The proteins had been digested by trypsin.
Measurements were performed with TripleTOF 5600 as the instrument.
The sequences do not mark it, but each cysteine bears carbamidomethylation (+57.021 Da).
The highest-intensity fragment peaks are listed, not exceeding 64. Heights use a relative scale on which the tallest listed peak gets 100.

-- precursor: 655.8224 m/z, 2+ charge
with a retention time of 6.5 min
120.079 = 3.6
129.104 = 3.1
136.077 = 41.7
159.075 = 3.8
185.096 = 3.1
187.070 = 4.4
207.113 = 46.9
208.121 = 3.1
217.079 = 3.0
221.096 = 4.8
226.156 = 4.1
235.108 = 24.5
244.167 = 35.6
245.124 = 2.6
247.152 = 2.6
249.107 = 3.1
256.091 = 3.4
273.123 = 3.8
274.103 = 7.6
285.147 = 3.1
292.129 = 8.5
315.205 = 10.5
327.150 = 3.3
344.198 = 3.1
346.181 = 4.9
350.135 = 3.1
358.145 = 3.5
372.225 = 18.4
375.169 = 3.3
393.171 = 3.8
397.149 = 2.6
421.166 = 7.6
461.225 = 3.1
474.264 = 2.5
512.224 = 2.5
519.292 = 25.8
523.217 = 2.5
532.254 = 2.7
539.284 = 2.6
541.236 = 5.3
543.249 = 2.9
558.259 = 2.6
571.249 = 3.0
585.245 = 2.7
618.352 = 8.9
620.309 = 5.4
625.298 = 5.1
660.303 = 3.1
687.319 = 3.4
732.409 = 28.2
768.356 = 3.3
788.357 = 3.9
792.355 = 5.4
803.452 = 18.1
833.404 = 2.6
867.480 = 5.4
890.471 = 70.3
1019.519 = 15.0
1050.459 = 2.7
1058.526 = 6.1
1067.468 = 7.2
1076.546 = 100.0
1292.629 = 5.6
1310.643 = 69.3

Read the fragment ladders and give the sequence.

For precursor m/z 655.8224 and charge 2+: neutral mass 1309.630 Da.

The y series goes from the C-terminus, and its starting value is water plus a proton (19.018):
y2 244.167: +225.149 = tentatively K + P, order unknown
y3 315.205: +71.038 = A
y4 372.225: +57.020 = G
y5 519.292: +147.067 = F
y6 618.352: +99.060 = V
y7 732.409: +114.057 = N
y8 803.452: +71.043 = A
y9 890.471: +87.019 = S
y10 1019.519: +129.048 = E
y11 1076.546: +57.027 = G
Between the last y ion and the whole peptide (MH+): 234.09 = tentatively A + Y, or F + S, order unknown

For the b series, read from the N-terminus and start from a proton (1.007):
b2 235.108: +234.101 = tentatively A + Y, or F + S, or H + P, order unknown
b3 292.129: +57.021 = G
b4 421.166: +129.037 = E
b 792.355: +371.189 = a gap, left open
b 1067.468: +275.113 = tentatively F + Q, or K + M(+15.99), or M(+15.99) + Q, order unknown
The gap from the last b ion to the whole peptide (MH+, less water) is 225.16, which corresponds to tentatively K + P, order unknown

The steps fix <234.101>GESANVFGA<225.149>, where a mass stands for residues that they leave open.

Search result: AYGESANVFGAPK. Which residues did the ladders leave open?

Gap 234.101 -> AY (234.100)
Gap 225.149 -> PK (225.148)
Peptide mass: 1309.630 Da (calculated).

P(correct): 99%
Assignments: y2+ = 244.167; y3+ = 315.205; y4+ = 372.225; y5+ = 519.292; y6+ = 618.352; y7+ = 732.409; y8+ = 803.452; y9+ = 890.471; y10+ = 1019.519; y11+ = 1076.546; y12++ = 620.309; b2+ = 235.108; b3+ = 292.129; b4+ = 421.166; b8+ = 792.355; b11+ = 1067.468; y1-H2O+ = 129.104; y2-H2O+ = 226.156; y11-H2O+ = 1058.526; b11-NH3+ = 1050.459; a2+ = 207.113; precursor+ = 1310.643; internal SA = 159.075; internal GE = 187.070; internal GES = 274.103; internal YGE = 350.135; Imm-F = 120.079; Imm-Y = 136.077